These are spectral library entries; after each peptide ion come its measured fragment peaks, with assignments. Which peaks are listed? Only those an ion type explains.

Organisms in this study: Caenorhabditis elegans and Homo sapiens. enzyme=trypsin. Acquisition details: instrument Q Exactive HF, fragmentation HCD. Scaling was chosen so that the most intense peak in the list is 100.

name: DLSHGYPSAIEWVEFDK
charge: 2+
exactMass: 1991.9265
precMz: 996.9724
mz: [147.1129, 159.0917, 195.0882, 197.1033, 201.1233, 225.0983, 229.1182, 244.1298, 256.1310, 262.1399, 282.1198, 298.1435, 358.1498, 369.2149, 409.2091, 415.1976, 425.2139, 435.1999, 445.1844, 453.2088, 482.2386, 492.2178, 498.2566, 510.2307, 520.2393, 538.2508, 637.3206, 645.2989, 655.2897, 673.2947, 684.3348, 823.4006, 839.3929, 928.4187, 952.4379, 1041.4976, 1170.5425, 1320.6467, 1356.6198, 1483.7192, 1484.7188, 1540.7264]
I: [43, 69, 34, 21, 37, 31, 26, 11, 12, 60, 27, 16, 26, 17, 58, 15, 26, 22, 15, 28, 20, 13, 27, 100, 30, 52, 35, 70, 12, 83, 28, 31, 20, 18, 23, 27, 48, 89, 17, 13, 13, 28]
label: ["y1", "W immonium", "internal-HG", "internal-SH-CO", "a2", "internal-SH", "b2", "y2-H2O", "internal-PSA", "y2", "internal-SHG", "b3-H2O", "internal-HGY", "internal-PSAI", "y3", "internal-EWV", "a4", "b4-H2O", "internal-SHGY", "b4", "a5", "b5-H2O", "internal-PSAIE", "b5", "y4-H2O", "y4", "y5", "a6", "b6-H2O", "b6", "internal-PSAIEW", "y6", "y14^2", "b9", "y7", "b10", "b11", "y11", "b12", "y12", "y12 iso1", "y13"]
Match confidence: confident, 99%